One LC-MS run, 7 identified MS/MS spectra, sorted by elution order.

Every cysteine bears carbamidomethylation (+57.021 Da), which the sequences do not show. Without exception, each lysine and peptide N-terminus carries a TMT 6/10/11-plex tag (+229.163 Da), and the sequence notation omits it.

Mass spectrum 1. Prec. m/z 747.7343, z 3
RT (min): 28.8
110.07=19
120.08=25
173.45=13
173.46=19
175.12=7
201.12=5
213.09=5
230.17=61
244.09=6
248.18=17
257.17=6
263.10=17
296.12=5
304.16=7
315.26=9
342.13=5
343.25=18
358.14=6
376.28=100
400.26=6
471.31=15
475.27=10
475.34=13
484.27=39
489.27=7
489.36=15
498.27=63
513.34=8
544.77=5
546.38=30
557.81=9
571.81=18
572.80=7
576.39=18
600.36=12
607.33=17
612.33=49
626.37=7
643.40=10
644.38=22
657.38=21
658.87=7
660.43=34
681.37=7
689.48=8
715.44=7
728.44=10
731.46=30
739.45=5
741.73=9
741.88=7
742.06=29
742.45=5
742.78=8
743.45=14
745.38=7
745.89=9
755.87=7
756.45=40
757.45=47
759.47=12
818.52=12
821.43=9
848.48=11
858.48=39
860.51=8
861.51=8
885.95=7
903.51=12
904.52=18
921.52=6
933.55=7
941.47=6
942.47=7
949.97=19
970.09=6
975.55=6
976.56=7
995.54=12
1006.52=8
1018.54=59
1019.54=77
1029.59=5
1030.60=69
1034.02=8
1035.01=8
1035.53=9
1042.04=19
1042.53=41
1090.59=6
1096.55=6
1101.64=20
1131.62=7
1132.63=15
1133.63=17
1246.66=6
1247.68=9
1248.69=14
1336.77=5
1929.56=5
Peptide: IQEGVFDINNEANGIK and a sodium ion in place of a proton (+21.982 Da), position not fixed by the fragments
ID confidence: highly likely, 90%
Peak labels: 120.08 is F immonium, 230.17 is intact tag, 315.26 is a(1), 343.25 is b(1), 376.28 is y(1), 471.31 is b(2), 489.36 is y(2), 546.38 is y(3), 600.36 is b(3), 612.33 is y(9)²⁺, 643.40 is y(4)-NH3, 657.38 is b(4), 660.43 is y(4), 731.46 is y(5), 741.73 is precursor-H2O³⁺, 742.06 is precursor-NH3³⁺, 756.45 is b(5), 821.43 is y(13)²⁺, 885.95 is y(14)²⁺, 903.51 is b(6), 941.47 is y(15)-NH3²⁺, 949.97 is y(15)²⁺, 1018.54 is b(7), 1131.62 is b(8)

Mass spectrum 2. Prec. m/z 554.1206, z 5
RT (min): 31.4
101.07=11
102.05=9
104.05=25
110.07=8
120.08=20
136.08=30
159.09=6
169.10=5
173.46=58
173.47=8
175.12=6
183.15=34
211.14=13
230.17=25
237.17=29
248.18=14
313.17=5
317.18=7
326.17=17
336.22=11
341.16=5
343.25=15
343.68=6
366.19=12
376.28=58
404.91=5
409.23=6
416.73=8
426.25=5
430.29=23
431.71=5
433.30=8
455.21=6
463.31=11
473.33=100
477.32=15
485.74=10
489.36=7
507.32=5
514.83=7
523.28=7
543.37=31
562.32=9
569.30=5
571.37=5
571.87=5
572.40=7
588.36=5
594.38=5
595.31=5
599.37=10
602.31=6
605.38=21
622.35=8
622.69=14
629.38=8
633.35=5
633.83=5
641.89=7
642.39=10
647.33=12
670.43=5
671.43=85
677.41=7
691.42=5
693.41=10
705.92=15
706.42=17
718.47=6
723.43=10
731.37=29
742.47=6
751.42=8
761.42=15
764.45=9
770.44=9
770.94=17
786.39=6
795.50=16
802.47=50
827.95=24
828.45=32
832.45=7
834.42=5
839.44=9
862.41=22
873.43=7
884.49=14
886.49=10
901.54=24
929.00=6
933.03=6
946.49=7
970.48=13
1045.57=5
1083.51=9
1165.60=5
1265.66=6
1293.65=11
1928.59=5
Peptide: SLLQMVPLDEGASERPLQVPK isolated at M+1
ID confidence: almost certain, 98%
Peak labels: 101.07 is Q immonium, 102.05 is E immonium, 104.05 is M immonium, 230.17 is intact tag, 237.17 is y(2)²⁺, 326.17 is internal-PLD, 376.28 is y(1), 430.29 is b(2), 455.21 is internal-PLDE, 473.33 is y(2), 543.37 is b(3), 572.40 is y(3), 622.35 is y(15)³⁺, 622.69 is y(15)³⁺ iso1, 641.89 is y(9)²⁺, 642.39 is y(9)²⁺ iso1, 671.43 is b(4), 677.41 is y(10)²⁺, 705.92 is y(11)²⁺, 706.42 is y(11)²⁺ iso1, 770.44 is y(12)²⁺, 770.94 is y(12)²⁺ iso1, 802.47 is b(5), 827.95 is y(13)²⁺, 828.45 is y(13)²⁺ iso1, 884.49 is y(14)²⁺, 901.54 is b(6), 933.03 is y(15)²⁺

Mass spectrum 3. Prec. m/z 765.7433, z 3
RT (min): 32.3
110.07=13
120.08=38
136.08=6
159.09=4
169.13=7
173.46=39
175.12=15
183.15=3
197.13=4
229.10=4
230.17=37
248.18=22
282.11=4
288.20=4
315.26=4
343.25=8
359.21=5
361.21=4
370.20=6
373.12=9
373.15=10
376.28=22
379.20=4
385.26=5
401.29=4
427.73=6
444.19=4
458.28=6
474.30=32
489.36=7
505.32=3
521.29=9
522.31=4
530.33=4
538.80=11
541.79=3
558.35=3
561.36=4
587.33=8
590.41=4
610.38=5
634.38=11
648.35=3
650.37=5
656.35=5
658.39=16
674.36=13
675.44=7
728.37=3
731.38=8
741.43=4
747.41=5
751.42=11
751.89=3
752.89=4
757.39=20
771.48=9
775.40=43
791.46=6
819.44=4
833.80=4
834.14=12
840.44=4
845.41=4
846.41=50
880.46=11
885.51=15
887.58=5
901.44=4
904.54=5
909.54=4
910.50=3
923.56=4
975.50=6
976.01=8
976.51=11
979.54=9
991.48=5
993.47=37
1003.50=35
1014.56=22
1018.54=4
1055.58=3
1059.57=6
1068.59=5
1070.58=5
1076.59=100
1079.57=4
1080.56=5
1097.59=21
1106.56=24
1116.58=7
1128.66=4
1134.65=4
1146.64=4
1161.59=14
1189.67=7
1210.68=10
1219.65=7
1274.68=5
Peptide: MIPCDFLIPVQ[Deamidated]TQHPIR
ID confidence: almost certain, 99%
Peak labels: 110.07 is H immonium, 120.08 is F immonium, 175.12 is y(1), 230.17 is intact tag, 288.20 is y(2), 361.21 is b(1), 373.12 is internal-PCD, 385.26 is y(3), 474.30 is b(2), 522.31 is y(4), 538.80 is y(9)²⁺, 650.37 is y(5), 731.38 is b(4), 751.42 is y(6), 846.41 is b(5), 880.46 is y(7), 979.54 is y(8), 993.47 is b(6), 1076.59 is y(9), 1106.56 is b(7), 1189.67 is y(10), 1219.65 is b(8)

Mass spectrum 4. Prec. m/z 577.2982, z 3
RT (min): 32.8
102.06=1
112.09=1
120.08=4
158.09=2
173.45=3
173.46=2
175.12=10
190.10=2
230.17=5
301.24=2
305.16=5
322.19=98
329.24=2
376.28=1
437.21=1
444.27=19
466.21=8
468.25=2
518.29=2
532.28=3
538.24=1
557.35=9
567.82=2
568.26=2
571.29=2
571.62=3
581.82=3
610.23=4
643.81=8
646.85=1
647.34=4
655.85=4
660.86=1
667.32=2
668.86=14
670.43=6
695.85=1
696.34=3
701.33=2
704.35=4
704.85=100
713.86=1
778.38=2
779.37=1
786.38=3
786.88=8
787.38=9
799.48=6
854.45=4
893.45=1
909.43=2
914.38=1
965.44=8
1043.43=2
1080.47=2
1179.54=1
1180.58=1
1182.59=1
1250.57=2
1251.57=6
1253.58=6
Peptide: VDIIENQVMDFR and a sodium ion in place of a proton (+21.982 Da), position not fixed by the fragments
ID confidence: highly likely, 90%
Peak labels: 112.09 is R-NH3 immonium, 120.08 is F immonium, 158.09 is y(1)-NH3, 175.12 is y(1), 230.17 is intact tag, 301.24 is a(1), 305.16 is y(2)-NH3, 322.19 is y(2), 329.24 is b(1), 437.21 is y(3), 444.27 is b(2), 557.35 is b(3), 568.26 is y(4), 571.29 is precursor-H2O³⁺, 571.62 is precursor-NH3³⁺, 643.81 is y(10)²⁺, 667.32 is y(5), 670.43 is b(4), 701.33 is y(11)²⁺, 909.43 is y(7), 1043.43 is y(8)-NH3

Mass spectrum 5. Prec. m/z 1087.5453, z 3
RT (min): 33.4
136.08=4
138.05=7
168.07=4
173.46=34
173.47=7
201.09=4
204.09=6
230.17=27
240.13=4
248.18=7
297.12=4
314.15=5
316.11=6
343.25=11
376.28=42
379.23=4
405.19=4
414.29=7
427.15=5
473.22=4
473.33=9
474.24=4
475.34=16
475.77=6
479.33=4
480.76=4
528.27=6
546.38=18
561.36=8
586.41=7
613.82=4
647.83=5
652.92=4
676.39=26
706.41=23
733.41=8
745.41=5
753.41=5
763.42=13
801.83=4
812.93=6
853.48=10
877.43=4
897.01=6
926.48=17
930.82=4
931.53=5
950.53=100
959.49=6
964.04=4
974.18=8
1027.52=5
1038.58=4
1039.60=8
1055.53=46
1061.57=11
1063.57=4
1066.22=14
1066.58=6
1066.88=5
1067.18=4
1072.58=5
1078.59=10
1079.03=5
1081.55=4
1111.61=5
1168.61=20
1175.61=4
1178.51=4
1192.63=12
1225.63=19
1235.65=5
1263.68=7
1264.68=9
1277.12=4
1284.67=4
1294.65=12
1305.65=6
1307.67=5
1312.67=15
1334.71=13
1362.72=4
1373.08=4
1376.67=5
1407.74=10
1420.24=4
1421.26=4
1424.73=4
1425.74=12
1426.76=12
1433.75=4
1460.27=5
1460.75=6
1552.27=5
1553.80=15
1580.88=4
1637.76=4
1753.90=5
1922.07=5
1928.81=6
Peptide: IAFN[Deamidated]SYELGSLQAEDEANQPFCAVK
ID confidence: almost certain, 99%
Peak labels: 136.08 is Y immonium, 201.09 is internal-AE, 230.17 is intact tag, 314.15 is internal-ANQ, 316.11 is internal-AED, 343.25 is b(1), 376.28 is y(1), 414.29 is b(2), 475.34 is y(2), 475.77 is y(6)²⁺, 546.38 is y(3), 561.36 is b(3), 676.39 is b(4), 706.41 is y(4), 745.41 is b(5)-H2O, 763.42 is b(5), 853.48 is y(5), 926.48 is b(6), 950.53 is y(6), 1027.52 is a(7), 1055.53 is b(7), 1061.57 is y(7)-NH3, 1078.59 is y(7), 1081.55 is precursor-H2O³⁺, 1168.61 is b(8), 1175.61 is y(8)-NH3, 1192.63 is y(8), 1225.63 is b(9), 1263.68 is y(9), 1264.68 is y(9) iso1, 1284.67 is a(10), 1294.65 is b(10)-H2O, 1312.67 is b(10), 1407.74 is b(11)-H2O, 1425.74 is b(11), 1553.80 is b(12), 1753.90 is b(14)

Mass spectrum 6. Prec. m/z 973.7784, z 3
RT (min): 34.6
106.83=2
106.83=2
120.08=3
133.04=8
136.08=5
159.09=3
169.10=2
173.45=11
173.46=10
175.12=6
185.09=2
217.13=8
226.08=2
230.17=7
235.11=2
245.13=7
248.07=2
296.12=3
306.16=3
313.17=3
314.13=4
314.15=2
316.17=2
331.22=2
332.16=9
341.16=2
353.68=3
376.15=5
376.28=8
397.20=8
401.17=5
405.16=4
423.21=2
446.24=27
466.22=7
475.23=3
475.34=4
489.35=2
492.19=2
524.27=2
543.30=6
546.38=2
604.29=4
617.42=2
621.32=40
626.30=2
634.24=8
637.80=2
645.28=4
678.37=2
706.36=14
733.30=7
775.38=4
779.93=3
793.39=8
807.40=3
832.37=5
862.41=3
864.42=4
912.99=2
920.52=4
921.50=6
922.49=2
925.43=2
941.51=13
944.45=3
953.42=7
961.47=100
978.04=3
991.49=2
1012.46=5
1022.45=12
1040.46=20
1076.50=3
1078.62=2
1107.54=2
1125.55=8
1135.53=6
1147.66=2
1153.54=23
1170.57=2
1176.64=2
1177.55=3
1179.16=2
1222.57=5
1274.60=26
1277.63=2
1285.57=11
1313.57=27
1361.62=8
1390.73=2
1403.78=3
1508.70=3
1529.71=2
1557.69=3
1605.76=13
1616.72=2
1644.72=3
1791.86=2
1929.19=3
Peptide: TDPYSCSLCPFSPTDPGWPAFMR isolated at M+1
ID confidence: almost certain, 99%
Peak labels: 120.08 is F immonium, 133.04 is C(cam) immonium, 136.08 is Y immonium, 159.09 is W immonium, 169.10 is internal-PA, 175.12 is y(1), 185.09 is internal-SP, 217.13 is internal-PF-CO, 230.17 is intact tag, 235.11 is internal-FS, 245.13 is internal-PF, 248.07 is internal-SC, 296.12 is internal-PTD-H2O, 306.16 is y(2), 314.13 is internal-PTD, 314.15 is internal-PFS-H2O, 316.17 is internal-PAF, 331.22 is b(1), 332.16 is internal-PFS, 341.16 is internal-PGW, 376.15 is internal-DPY, 401.17 is internal-SPTD, 405.16 is internal-CPF, 446.24 is b(2), 492.19 is internal-CPFS, 524.27 is y(4), 543.30 is b(3), 604.29 is y(5)-NH3, 621.32 is y(5), 637.80 is y(11)²⁺, 645.28 is internal-PFSPTD, 678.37 is a(4), 706.36 is b(4), 775.38 is b(5)-H2O, 793.39 is b(5), 807.40 is y(6), 864.42 is y(7), 925.43 is a(6), 944.45 is y(8)-NH3, 953.42 is b(6), 961.47 is y(8), 1012.46 is a(7), 1022.45 is b(7)-H2O, 1040.46 is b(7), 1076.50 is y(9), 1125.55 is a(8), 1135.53 is b(8)-H2O, 1153.54 is b(8), 1177.55 is y(10), 1274.60 is y(11), 1285.57 is a(9), 1313.57 is b(9), 1361.62 is y(12), 1508.70 is y(13), 1557.69 is b(11), 1605.76 is y(14), 1644.72 is b(12)

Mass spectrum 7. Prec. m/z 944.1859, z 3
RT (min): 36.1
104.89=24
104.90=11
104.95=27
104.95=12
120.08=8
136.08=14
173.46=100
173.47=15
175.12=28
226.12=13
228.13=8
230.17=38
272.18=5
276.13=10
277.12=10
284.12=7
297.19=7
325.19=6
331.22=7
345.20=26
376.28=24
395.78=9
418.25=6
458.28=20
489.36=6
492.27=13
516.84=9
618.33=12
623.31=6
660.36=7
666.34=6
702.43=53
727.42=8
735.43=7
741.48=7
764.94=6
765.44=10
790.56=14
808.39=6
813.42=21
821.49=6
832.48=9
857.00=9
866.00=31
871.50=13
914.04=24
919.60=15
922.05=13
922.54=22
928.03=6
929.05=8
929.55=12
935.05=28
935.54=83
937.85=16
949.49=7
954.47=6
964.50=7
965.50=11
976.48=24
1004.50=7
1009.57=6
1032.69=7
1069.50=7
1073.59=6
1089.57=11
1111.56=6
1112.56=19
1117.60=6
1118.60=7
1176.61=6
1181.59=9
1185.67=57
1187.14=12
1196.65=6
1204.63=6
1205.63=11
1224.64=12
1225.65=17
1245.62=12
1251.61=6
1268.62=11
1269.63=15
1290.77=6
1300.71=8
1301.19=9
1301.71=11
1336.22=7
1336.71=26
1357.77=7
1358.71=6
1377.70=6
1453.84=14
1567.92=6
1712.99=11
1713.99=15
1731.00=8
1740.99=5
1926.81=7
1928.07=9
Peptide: DLPEEYLSSIYEEIEGKK isolated at M+1
ID confidence: almost certain, 99%
Peak labels: 136.08 is Y immonium, 230.17 is intact tag, 345.20 is b(1), 376.28 is y(1), 395.78 is y(3)²⁺, 458.28 is b(2), 516.84 is y(5)²⁺, 727.42 is y(8)²⁺, 790.56 is y(3), 813.42 is b(5), 919.60 is y(4), 937.85 is precursor-H2O³⁺, 976.48 is b(6), 1032.69 is y(5), 1073.59 is y(14)²⁺, 1089.57 is b(7), 1176.61 is b(8), 1245.62 is b(9)-H2O, 1290.77 is y(7), 1358.71 is b(10)-H2O, 1453.84 is y(8), 1740.99 is y(11)

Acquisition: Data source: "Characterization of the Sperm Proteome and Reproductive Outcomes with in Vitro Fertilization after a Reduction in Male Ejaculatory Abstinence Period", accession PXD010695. Sample from Homo sapiens. Sample conditions: material: sperm from semen; clinical group: normal. Proteolysis: trypsin. The fragmentation method was HCD, and the measurements were made on Orbitrap Fusion.